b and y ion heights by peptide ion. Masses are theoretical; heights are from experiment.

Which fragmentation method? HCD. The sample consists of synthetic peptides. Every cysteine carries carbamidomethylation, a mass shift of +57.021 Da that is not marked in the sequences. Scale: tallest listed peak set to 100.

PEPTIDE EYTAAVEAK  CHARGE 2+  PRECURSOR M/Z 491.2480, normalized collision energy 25
147.11,6 "y1"
218.15,25 "y2"
293.11,14 "b2"
294.67,2 "y6(2+)"
345.20,30 "y7(2+)"
347.19,33 "y3"
394.16,3 "b3"
426.73,3 "y8(2+)"
446.26,54 "y4"
517.30,100 "y5"
588.34,66 "y6"
689.38,81 "y7"
852.45,3 "y8"

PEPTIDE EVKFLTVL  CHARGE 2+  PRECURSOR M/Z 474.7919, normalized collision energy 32
132.10,100 "y1"
229.12,5 "b2"
231.17,21 "y2"
357.21,7 "b3"
504.28,15 "b4"
617.37,12 "b5"
718.41,26 "b6"
720.47,12 "y6"
817.48,8 "b7"

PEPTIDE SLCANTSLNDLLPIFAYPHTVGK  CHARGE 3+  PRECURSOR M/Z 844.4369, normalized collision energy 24
201.12,12 "b2"
204.13,5 "y2"
361.15,20 "b3"
404.25,3 "y4"
432.19,7 "b4"
510.27,10 "y9(2+)"
546.23,5 "b5"
615.34,100 "y11(2+)"
638.36,25 "y6"
647.28,7 "b6"
671.88,11 "y12(2+)"
801.43,15 "y7"
842.96,5 "y15(2+)"
872.46,16 "y8"
899.50,6 "y16(2+)"
943.01,19 "y17(2+)"
993.54,16 "y18(2+)"
1019.53,26 "y9"
1050.56,25 "y19(2+)"
1076.47,15 "b10"
1086.08,24 "y20(2+)"
1132.61,5 "y10"
1166.09,21 "y21(2+)"
1189.55,12 "b11"
1229.67,99 "y11"
1302.64,10 "b12"
1342.75,8 "y12"

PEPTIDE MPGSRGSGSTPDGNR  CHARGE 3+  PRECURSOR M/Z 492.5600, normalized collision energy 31
175.12,1 "y1"
279.64,19 "y5(2+)"
330.16,1 "y6(2+)"
346.18,13 "y3"
461.21,5 "y4"
558.26,24 "y5"
595.78,1 "y12(2+)"
624.29,24 "y13(2+)"
672.82,100 "y14(2+)"
673.31,62 "b7"
817.36,3 "b9"
918.41,3 "b10"

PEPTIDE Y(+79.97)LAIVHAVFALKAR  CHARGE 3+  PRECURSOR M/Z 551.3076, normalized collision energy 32
175.12,12 "y1"
246.16,4 "y2"
353.22,5 "y6(2+)"
357.12,32 "b2"
374.25,13 "y3"
428.16,19 "b3"
487.34,16 "y4"
506.81,76 "y9(2+)"
556.34,44 "y10(2+)"
558.37,17 "y5"
612.88,28 "y11(2+)"
648.40,100 "y12(2+)"
704.94,12 "y13(2+)"
705.44,54 "y6"
777.37,6 "b6"
804.51,34 "y7"
848.41,8 "b7"
875.55,48 "y8"
947.48,8 "b8"
1012.61,19 "y9"

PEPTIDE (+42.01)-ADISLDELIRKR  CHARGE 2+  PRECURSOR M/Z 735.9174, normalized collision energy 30
175.12,37 "y1"
229.08,4 "b2"
303.21,7 "y2"
342.17,11 "b3"
407.77,81 "y6(2+)"
429.20,8 "b4"
459.32,2 "y3"
465.28,4 "y7(2+)"
521.82,3 "y8(2+)"
565.34,8 "y9(2+)"
572.40,2 "y4"
621.88,100 "y10(2+)"
657.31,2 "b6"
679.39,5 "y11(2+)"
685.48,4 "y5"
786.35,1 "b7"
814.53,3 "y6"
929.55,4 "y7"
1042.64,2 "y8"
1129.67,5 "y9"
1168.62,3 "b10"
1296.72,23 "b11"

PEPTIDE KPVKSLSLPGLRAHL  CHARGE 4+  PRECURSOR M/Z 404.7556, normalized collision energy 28
132.10,11 "y1"
226.15,2 "b2"
255.16,1 "y7(3+)"
269.16,2 "y2"
270.68,1 "b5(2+)"
325.22,8 "b3"
327.22,3 "b6(2+)"
359.56,1 "y10(3+)"
382.23,84 "y7(2+)"
427.28,3 "b8(2+)"
431.27,6 "y12(3+)"
438.77,8 "y8(2+)"
464.29,4 "y13(3+)"
482.29,17 "y9(2+)"
495.64,7 "b14(3+)"
496.30,4 "y4"
496.64,100 "y14(3+)"
504.32,2 "b10(2+)"
538.83,5 "y10(2+)"
540.35,2 "b5"
582.35,9 "y11(2+)"
609.38,2 "y5"
646.40,20 "y12(2+)"
666.40,6 "y6"
674.43,2 "b13(2+)"
695.93,3 "y13(2+)"
763.46,27 "y7"
853.55,1 "b8"
963.57,2 "y9"